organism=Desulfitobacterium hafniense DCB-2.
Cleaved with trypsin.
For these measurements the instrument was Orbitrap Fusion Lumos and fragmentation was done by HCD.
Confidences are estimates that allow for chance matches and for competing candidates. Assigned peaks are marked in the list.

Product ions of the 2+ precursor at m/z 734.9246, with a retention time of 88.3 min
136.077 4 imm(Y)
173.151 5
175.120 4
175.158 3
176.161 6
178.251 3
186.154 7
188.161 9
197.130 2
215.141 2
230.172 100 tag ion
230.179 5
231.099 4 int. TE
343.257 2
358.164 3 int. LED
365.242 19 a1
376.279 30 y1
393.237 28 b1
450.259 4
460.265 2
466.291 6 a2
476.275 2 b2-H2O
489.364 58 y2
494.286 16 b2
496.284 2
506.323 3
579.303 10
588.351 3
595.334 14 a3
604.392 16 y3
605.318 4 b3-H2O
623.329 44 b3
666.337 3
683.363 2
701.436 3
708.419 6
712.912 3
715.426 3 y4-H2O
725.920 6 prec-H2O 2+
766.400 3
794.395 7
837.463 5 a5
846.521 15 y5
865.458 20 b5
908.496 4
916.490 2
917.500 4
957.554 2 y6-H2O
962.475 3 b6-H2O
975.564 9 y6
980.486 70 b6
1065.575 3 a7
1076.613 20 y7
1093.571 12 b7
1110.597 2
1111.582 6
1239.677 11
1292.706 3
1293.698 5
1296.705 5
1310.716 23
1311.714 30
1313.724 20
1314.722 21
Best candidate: [TMT6plex]-YTELEDLK[TMT6plex] (very strong, 99%)
Modifications: a TMT 6/10/11-plex tag on the N-terminus and a TMT 6/10/11-plex tag on K8
Calculated mass: 1467.8227 Da
Precursor mass error: +8.2 ppm
Share of listed intensity explained: 69%
From protein: N-acetylmuramoyl-L-alanine amidase (Dhaf_2674, B8FW88)
Location: 727-734
Observed mass: 1467.835 Da
Order taken from the database: L4-E5